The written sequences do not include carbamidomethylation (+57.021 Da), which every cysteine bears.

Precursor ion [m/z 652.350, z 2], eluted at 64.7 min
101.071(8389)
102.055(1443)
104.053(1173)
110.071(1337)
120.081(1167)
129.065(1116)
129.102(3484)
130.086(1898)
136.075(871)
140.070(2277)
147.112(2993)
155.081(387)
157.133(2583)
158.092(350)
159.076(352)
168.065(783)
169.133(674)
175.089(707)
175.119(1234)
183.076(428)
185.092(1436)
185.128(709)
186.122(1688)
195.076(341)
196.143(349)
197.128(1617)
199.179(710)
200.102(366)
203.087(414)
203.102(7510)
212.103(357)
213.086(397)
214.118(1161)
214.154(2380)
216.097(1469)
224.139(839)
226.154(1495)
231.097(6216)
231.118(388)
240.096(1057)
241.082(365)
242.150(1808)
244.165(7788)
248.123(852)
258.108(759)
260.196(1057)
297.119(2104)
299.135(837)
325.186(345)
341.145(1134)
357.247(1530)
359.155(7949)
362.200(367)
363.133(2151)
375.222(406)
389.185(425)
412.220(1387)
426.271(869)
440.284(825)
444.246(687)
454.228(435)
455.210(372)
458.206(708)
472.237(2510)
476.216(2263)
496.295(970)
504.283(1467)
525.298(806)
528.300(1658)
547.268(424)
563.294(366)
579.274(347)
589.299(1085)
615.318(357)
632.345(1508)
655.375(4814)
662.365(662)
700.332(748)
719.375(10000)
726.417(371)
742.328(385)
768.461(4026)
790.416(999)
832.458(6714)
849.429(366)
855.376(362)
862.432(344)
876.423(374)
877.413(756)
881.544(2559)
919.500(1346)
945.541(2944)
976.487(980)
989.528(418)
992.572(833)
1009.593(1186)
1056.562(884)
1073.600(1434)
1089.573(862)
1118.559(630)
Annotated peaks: 147.112: y(1) +K, 244.165: y(2) +P, 357.247: y(3) +L, 504.283: y(4) +M[+15.9949], 632.345: y(5) +Q, 719.375: y(6) +S, 832.458: y(7) +I, 945.541: y(8) +L, 1073.600: y(9) +Q, 231.097: b(2) +TE, 359.155: b(3) +Q, 472.237: b(4) +L, 129.102: y(1)-H2O, 130.086: y(1)-NH3, 226.154: y(2)-H2O, 440.284: y(4)-CH4SO, 615.318: y(5)-NH3, 655.375: y(6)-CH4SO, 768.461: y(7)-CH4SO, 881.544: y(8)-CH4SO, 528.300: y(9)-H2O++, 213.086: b(2)-H2O, 341.145: b(3)-H2O, 454.228: b(4)-H2O, 455.210: b(4)-NH3, 203.102: a(2), 444.246: a(4), 214.154: int(QL-CO), 216.097: int(SQ), 240.096: int(EQ-H2O), 242.150: int(QL), 258.108: int(EQ), 363.133: int(SQM[+15.9949]), 389.185: int(QM[+15.9949]L), 476.216: int(ISQM[+15.9949]), 101.071: imm(Q), 102.055: imm(E), 104.053: imm(M)
Ranking:
1. TEQLISQM[+15.9949]LPK, confident
Modified residues: oxidation on M8
Calculated monoisotopic mass: 1302.6853 Da
Bonds covered: 9 of 10
Species: Mytilus edulis

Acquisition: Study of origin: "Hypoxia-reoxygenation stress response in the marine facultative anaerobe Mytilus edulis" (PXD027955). The sample was sourced from Mytilus edulis. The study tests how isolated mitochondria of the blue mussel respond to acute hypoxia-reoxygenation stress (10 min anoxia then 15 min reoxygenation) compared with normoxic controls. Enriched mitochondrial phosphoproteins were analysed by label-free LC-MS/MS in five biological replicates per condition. Recorded for this sample: material: digestive gland mitochondria; extract: phosphoprotein enrichment; treatment: hypoxia-reoxygenation (10 min anoxia, 15 min reoxygenation). Enzyme: trypsin. What were the spectra measured on? Q Exactive.